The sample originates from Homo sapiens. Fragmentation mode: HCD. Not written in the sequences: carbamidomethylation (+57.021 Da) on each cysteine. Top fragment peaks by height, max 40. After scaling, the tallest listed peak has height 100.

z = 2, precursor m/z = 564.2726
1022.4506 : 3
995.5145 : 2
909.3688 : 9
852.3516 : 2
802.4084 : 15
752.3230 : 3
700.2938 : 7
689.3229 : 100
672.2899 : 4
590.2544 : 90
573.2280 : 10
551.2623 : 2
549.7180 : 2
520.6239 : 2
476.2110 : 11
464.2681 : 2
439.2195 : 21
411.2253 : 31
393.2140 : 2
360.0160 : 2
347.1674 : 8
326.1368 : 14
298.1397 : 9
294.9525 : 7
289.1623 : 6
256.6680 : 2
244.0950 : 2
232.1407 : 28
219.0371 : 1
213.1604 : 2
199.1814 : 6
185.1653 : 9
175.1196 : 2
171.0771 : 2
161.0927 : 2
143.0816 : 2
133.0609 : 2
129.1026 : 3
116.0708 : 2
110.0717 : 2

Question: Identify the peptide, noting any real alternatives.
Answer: [Gln->pyro-Glu]-QDVIVNEDGR
Certainty: high
Could also be: none

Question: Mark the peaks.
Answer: {"175.1196": "y1", "185.1653": "internal VI-CO", "213.1604": "internal VI", "232.1407": "y2", "244.0950": "internal NE", "298.1397": "a3", "326.1368": "b3", "347.1674": "y3", "411.2253": "a4", "439.2195": "b4", "476.2110": "y4", "573.2280": "y5-NH3", "590.2544": "y5", "672.2899": "y6-NH3", "689.3229": "y6", "802.4084": "y7"}

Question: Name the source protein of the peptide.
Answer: LON peptidase N-terminal domain and RING finger protein 1 (LONRF1, Q17RB8), residues 435 to 444.

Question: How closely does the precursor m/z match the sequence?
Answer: The deviation from the calculated m/z of 564.2700 is +4.6 ppm.